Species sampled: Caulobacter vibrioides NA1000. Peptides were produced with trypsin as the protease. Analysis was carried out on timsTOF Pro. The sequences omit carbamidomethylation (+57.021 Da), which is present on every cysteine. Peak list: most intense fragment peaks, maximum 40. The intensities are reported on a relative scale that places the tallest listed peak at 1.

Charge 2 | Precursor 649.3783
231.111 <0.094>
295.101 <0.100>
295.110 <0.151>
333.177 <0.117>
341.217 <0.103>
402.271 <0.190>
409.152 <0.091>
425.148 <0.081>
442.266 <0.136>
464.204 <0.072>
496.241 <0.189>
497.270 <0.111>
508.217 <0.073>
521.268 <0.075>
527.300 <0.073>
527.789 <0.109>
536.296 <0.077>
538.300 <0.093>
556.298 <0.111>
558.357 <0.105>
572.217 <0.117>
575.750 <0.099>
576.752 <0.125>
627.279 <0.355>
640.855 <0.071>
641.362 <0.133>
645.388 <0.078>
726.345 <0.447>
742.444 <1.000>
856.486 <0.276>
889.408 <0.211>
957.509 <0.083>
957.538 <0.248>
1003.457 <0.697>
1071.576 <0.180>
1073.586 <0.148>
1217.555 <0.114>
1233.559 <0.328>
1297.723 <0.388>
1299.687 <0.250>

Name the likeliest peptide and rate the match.
1. LLNTNPSGVGVVK (confident, 99%)

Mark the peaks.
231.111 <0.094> n/a
295.101 <0.100> n/a
295.110 <0.151> n/a
333.177 <0.117> n/a
341.217 <0.103> b3
402.271 <0.190> y4
409.152 <0.091> n/a
425.148 <0.081> n/a
442.266 <0.136> b4
464.204 <0.072> n/a
496.241 <0.189> n/a
497.270 <0.111> int(PSGVGV)
508.217 <0.073> n/a
521.268 <0.075> n/a
527.300 <0.073> n/a
527.789 <0.109> y11-NH3^2+
536.296 <0.077> y11^2+
538.300 <0.093> b5-H2O
556.298 <0.111> b5
558.357 <0.105> y6
572.217 <0.117> n/a
575.750 <0.099> n/a
576.752 <0.125> n/a
627.279 <0.355> n/a
640.855 <0.071> precursor-NH3^2+
641.362 <0.133> n/a
645.388 <0.078> y7
726.345 <0.447> n/a
742.444 <1.000> y8
856.486 <0.276> y9
889.408 <0.211> n/a
957.509 <0.083> n/a
957.538 <0.248> y10
1003.457 <0.697> n/a
1071.576 <0.180> y11
1073.586 <0.148> n/a
1217.555 <0.114> n/a
1233.559 <0.328> n/a
1297.723 <0.388> n/a
1299.687 <0.250> n/a
Probable second peptide in the scan: FM(+15.99)NYVMYEGK, charge 2, m/z 649.28; its peaks: 295.110 -> b2 | 333.177 -> y3 | 409.152 -> b3 | 496.241 -> y4 | 572.217 -> b4 | 627.279 -> y5 | 726.345 -> y6 | 889.408 -> y7 | 1003.457 -> y8